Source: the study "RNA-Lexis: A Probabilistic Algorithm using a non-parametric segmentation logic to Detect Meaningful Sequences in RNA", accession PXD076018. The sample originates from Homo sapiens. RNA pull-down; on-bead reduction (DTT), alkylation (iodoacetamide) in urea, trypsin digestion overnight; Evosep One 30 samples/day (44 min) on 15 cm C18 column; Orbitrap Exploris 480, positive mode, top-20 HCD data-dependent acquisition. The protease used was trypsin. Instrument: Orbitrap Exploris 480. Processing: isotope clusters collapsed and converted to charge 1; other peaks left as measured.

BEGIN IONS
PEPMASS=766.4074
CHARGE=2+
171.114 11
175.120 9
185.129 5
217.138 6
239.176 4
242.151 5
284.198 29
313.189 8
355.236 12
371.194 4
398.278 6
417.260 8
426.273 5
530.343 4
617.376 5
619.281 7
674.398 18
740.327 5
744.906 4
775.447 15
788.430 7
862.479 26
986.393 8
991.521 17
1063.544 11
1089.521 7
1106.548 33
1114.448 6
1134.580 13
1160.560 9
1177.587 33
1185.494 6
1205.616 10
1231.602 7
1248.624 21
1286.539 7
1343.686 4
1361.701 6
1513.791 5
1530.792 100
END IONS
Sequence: GILAADESTGSIAK[+43.0058]R (strong, 90%)
Mods: carbamylation on K14; Elemental formula: C63H110N20O24; Theoretical neutral mass: 1530.8002 Da; Precursor mass error: +0.0 ppm; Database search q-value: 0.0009; From protein: Fructose-bisphosphate aldolase A (ALDOA, P04075); Protein's organism: Homo sapiens; Precursor neutral mass: 1530.800 Da; Residues whose order the peaks leave open: G1-I2, A13-K14
Peaks accounted for: 1177.587 [y11], 1106.548 [y10], 284.198 [b3], 862.479 [y8], 1248.624 [y12], 674.398 [y6], 991.521 [y9], 775.447 [y7], 355.236 [b4], 171.114 [b2], 1160.560 [y11-NH3], 175.120 [y1], 417.260 [y3], 1231.602 [y12-NH3], 1089.521 [y10-NH3], 398.278 [a5], 1361.701 [y13], 617.376 [y5], 426.273 [b5], 185.129 [internal LA], 371.194 [internal LAAD], 530.343 [y4], 1343.686 [y13-H2O]